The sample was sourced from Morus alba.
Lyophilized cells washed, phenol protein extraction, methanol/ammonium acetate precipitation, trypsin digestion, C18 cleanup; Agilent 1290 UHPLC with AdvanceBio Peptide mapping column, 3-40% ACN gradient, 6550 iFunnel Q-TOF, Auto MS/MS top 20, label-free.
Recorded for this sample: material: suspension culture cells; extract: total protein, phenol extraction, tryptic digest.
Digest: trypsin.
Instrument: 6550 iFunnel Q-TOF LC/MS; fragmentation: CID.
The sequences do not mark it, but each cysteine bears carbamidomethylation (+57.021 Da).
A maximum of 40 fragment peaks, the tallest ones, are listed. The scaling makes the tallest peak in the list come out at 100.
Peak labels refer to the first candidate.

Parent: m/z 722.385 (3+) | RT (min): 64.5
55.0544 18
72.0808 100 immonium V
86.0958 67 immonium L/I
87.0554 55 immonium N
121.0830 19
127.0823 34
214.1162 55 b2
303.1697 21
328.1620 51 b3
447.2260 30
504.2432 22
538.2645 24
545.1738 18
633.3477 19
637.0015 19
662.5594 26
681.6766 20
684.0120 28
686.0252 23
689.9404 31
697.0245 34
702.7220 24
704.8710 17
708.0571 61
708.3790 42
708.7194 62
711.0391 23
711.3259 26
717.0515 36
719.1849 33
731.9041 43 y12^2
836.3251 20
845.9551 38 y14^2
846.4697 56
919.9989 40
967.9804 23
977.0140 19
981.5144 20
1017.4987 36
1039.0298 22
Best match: VNNFGK[Carbamyl]ANALIQHEWRPK
Estimated confidence: 30%
Also possible: none of these (70%)
Measured neutral mass: 2164.133 Da